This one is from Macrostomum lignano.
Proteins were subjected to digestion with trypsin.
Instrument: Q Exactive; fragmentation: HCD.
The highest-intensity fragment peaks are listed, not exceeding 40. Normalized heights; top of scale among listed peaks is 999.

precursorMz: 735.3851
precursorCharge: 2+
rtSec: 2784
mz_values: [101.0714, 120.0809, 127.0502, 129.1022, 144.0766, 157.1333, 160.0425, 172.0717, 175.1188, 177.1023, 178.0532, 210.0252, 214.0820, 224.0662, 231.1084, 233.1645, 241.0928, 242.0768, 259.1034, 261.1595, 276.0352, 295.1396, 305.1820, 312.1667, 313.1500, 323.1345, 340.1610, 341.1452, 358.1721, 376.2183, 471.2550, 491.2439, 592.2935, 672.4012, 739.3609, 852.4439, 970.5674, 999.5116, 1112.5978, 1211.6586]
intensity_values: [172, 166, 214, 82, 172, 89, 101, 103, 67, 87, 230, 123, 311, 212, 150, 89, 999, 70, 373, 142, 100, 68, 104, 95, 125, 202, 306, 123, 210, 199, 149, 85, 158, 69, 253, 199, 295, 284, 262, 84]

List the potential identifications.
1. [Carbamidomethyl]-NSVLFLFTDASAK, very likely

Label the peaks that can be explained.
b2-H2O at 241.0928, b2 at 259.1034, b3-H2O at 340.1610, y9 at 999.5116, y10 at 1112.5978, y7 at 739.3609, b3 at 358.1721, y8 at 852.4439, y4 at 376.2183, a1 at 144.0766, Imm-F at 120.0809, y6 at 592.2935, a2 at 231.1084, b4 at 471.2550, int(LF) at 261.1595, b3-NH3 at 341.1452, y3 at 305.1820, b1 at 172.0717, int(LF-CO) at 233.1645, y5 at 491.2439, y11 at 1211.6586, y1-H2O at 129.1022, b2-NH3 at 242.0768

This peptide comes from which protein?
VWFA domain-containing protein (A0A1I8J3N9), residues 80 to 92; it is shared, with other genes numbering 8.

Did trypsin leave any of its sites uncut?
The peptide contains none.

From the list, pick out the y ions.
y3, y4, y5, y6, y7, y8, y9, y10 and y11.

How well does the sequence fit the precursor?
Calculated m/z: 735.3854; error: -0.4 ppm.